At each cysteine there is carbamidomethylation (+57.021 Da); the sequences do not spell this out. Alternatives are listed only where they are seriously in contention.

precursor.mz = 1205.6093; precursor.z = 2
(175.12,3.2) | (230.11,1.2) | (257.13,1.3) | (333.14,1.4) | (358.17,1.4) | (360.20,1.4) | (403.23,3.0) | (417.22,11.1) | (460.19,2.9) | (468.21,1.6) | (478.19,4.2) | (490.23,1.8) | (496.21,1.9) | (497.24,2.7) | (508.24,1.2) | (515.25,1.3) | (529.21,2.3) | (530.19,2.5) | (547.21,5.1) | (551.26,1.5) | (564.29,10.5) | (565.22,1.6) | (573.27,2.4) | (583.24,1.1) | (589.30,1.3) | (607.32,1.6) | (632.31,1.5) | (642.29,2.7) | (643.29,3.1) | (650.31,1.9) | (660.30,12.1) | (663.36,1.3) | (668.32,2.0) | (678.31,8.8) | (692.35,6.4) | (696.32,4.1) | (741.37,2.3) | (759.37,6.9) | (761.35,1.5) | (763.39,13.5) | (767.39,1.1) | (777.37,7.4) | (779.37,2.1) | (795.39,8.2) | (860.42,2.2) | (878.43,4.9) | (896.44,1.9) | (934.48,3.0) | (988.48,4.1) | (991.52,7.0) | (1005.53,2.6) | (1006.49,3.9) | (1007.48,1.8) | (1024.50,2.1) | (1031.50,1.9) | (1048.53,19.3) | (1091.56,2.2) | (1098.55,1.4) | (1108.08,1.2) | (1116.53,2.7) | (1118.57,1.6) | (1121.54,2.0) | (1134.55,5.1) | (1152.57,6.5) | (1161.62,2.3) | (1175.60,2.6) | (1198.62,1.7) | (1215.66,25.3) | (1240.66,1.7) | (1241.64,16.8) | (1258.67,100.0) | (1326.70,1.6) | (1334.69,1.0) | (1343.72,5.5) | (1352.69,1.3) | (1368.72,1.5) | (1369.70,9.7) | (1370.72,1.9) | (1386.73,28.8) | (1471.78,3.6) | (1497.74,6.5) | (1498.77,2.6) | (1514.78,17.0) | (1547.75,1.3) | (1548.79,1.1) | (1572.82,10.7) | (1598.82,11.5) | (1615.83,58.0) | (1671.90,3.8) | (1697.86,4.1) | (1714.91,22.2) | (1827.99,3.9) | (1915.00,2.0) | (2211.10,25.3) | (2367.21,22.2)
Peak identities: {"y1 +R": 175.12, "y3 +GQ": 360.20, "y4 +G": 417.22, "y5 +F": 564.29, "y6 +Q": 692.35, "y7 +A": 763.39, "y8 +K(+43.01)": 934.48, "y9 +G": 991.52, "y10 +G": 1048.53, "y11 +L": 1161.62, "y12 +P": 1258.67, "y13 +Q": 1386.73, "y14 +Q": 1514.78, "y15 +T": 1615.83, "y16 +V": 1714.91, "y17 +L": 1827.99, "y18 +S": 1915.00, "b4": 333.14, "b5 +Y": 496.21, "b6 +S": 583.24, "b7 +L": 696.32, "b8 +V": 795.39, "b9 +T": 896.44, "b10 +Q": 1024.50, "b11 +Q": 1152.57, "y10-NH3": 1031.50, "y12-NH3": 1241.64, "y13-NH3": 1369.70, "y14-NH3": 1497.74, "y15-NH3": 1598.82, "y16-NH3": 1697.86, "b5-H2O": 478.19, "b6-H2O": 565.22, "b7-H2O": 678.31, "b8-H2O": 777.37, "b9-H2O": 878.43, "b10-H2O": 1006.49, "b11-H2O": 1134.55, "a5": 468.21, "a7": 668.32, "a8": 767.39, "int(TQ)": 230.11, "int(QQ)": 257.13, "int(TQQ)": 358.17}
Candidates, best first:
#1 STGSYSLVTQQPLGGK(+43.01)AQFGGQR, probability 0.90
Mods: carbamylation on K16; Error: +0.1 ppm; Intensity explained: 68%; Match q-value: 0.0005; Source protein: DNA-directed RNA polymerase subunit beta (rpoB, Q51561)

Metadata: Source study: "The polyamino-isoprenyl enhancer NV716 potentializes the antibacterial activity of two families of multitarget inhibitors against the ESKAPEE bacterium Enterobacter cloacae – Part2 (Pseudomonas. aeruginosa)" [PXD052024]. Biological source: Pseudomonas aeruginosa BWHPSA046. Sample details: strain: PAO1; material: total cell lysate; extract: streptavidin enrichment of desthiobiotin-clicked proteins. Cleavage enzyme: trypsin. The instrument in this experiment was Q Exactive Plus. Fragment m/z values are singly charged equivalents where a charge could be assigned, and as recorded otherwise.